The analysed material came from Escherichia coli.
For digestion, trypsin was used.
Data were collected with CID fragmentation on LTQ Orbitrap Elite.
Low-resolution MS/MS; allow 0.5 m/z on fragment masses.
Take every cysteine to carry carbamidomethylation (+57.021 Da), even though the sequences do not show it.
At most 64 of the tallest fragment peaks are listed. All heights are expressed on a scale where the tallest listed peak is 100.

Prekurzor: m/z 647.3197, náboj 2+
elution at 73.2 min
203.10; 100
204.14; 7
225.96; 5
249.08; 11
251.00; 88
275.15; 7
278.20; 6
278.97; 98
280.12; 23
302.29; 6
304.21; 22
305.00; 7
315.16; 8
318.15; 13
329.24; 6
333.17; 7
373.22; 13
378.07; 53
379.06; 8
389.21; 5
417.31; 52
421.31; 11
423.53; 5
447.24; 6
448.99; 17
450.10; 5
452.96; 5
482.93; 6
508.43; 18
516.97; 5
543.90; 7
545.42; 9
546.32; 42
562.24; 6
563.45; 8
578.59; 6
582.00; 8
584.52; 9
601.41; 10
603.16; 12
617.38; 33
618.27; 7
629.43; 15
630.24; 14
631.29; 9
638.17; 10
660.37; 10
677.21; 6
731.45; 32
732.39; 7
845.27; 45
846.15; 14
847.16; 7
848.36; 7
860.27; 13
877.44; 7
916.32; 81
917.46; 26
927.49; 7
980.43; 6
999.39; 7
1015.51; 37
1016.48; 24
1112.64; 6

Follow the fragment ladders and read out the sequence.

With a charge of 2+, the precursor at m/z 647.3197 amounts to 1292.625 Da as a neutral molecule.

Take water plus a proton (19.018) as the start and read the y series from the C-terminus:
y2 304.21: +285.19 = a gap, perhaps E + R, or V + W
y3 417.31: +113.10 = L/I
y4 546.32: +129.01 = E
y5 617.38: +71.06 = A
y6 731.45: +114.07 = N
y7 845.27: +113.82 = N
y8 916.32: +71.05 = A
y9 1015.51: +99.19 = V
How far from the last y ion to MH+? 278.12 = a gap, perhaps D + Y, or F + M, or M + M(+15.99)

b fragments, read from the N-terminus, starting with one proton (1.007):
b2 278.97: +277.96 = a gap, perhaps D + Y, or F + M, or M + M(+15.99)
b3 378.07: +99.10 = V
b4 448.99: +70.92 = A
b5 563.45: +114.46 = N
b6 677.21: +113.76 = N
b8 877.44: +200.23 = a gap, perhaps A + E, or L/I + S, or T + V
From the end of the b ladder to the whole peptide (MH+, less water): 398.18 = a stretch of undetermined residues

Together the steps give {277.96}VANNAEL{285.19}, with each open stretch written as its mass. Read L as L or I.

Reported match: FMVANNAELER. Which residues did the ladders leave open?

FM weighs 278.109, for the gap of 277.96.
ER weighs 285.144, for the gap of 285.19.
Total: 1292.618 Da calculated, 1292.625 Da from the precursor.

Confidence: 99%
Matched peaks:
304.21: y2
417.31: y3
546.32: y4
617.38: y5
731.45: y6
845.27: y7
916.32: y8
1015.51: y9
508.43: y9^2+
278.97: b2
378.07: b3
448.99: b4
563.45: b5
677.21: b6
877.44: b8
545.42: b5-H2O
660.37: b6-NH3
860.27: b8-NH3
251.00: a2
421.31: a4
638.17: parent-H2O^2+
379.06: b3 isotope
450.10: b4 isotope
618.27: y5 isotope
732.39: y6 isotope
846.15: y7 isotope
917.46: y8 isotope
1016.48: y9 isotope